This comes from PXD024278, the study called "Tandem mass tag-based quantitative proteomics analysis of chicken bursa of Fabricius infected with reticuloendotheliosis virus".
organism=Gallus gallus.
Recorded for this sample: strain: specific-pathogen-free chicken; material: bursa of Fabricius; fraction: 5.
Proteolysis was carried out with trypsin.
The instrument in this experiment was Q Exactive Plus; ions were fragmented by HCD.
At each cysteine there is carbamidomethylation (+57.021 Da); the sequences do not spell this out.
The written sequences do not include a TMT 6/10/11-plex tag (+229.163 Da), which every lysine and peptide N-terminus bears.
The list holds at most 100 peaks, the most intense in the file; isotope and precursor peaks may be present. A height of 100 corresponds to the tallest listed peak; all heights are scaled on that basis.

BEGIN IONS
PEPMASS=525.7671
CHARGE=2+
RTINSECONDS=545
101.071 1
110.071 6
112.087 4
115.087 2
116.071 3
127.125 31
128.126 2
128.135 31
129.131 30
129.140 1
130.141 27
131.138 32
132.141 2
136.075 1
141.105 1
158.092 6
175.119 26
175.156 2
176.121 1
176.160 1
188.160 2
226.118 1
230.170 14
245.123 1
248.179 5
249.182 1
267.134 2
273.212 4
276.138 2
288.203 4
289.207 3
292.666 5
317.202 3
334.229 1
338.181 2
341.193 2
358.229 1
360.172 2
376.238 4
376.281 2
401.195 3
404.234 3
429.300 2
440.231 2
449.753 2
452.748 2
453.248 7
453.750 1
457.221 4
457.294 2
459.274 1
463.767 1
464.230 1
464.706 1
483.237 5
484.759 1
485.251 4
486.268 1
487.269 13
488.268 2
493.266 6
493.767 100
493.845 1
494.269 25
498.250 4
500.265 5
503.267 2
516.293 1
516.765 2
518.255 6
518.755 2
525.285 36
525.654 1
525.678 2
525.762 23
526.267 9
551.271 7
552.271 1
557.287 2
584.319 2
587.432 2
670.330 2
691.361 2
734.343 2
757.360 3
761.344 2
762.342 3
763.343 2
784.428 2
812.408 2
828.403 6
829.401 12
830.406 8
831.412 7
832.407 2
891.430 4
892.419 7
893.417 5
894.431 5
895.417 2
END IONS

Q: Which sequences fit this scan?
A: SSM(+15.99)PPMR
P(correct): 90%

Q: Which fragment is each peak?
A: 112.087 (Imm-R-NH3), 127.125 (reporter ion), 128.126 (reporter ion), 128.135 (reporter ion), 129.131 (reporter ion), 129.140 (reporter ion), 130.141 (reporter ion), 131.138 (reporter ion), 132.141 (reporter ion isotope), 158.092 (y1-NH3+), 175.119 (y1+), 176.121 (y1+ isotope), 230.170 (intact tag), 317.202 (b1+), 376.238 (a2+), 404.234 (b2+), 483.237 (y4-NH3+), 487.269 (b3-CH4SO+), 488.268 (b3-CH4SO+ isotope), 493.767 (precursor-CH4SO++), 494.269 (precursor-CH4SO++ isotope), 500.265 (y4+), 516.765 (precursor-H2O++), 551.271 (b3+), 552.271 (b3+ isotope), 670.330 (y6-CH4SO+)

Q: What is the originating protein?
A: Vimentin (VIM, P09654), residues 67 to 73.